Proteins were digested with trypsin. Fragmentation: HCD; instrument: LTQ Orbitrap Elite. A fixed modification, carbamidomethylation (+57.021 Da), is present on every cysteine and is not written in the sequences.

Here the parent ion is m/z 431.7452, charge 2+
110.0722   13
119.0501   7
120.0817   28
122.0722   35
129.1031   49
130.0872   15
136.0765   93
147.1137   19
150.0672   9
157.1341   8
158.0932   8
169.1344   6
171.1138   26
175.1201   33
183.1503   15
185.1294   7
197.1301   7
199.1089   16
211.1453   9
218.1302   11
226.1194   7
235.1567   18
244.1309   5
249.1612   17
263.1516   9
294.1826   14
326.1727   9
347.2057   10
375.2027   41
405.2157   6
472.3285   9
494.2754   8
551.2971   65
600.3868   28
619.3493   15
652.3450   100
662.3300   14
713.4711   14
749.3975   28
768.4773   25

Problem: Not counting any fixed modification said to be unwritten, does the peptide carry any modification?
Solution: None to report.

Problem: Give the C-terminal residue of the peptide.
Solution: That is arginine (R).

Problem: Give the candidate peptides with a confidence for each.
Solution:
  LPTGFTAR (99%)

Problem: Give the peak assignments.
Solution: 652.35 is y6, 551.30 is y5, 375.20 is y7++, 175.12 is y1, 749.40 is y7, 120.08 is F immonium, 171.11 is int. PT-CO, 199.11 is int. PT, 183.15 is a2, 294.18 is b3-H2O, 347.21 is y3, 211.15 is b2, 494.28 is y4, 158.09 is y1-NH3

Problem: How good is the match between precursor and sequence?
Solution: The theoretical m/z is 431.7427, which gives an error of +5.8 ppm.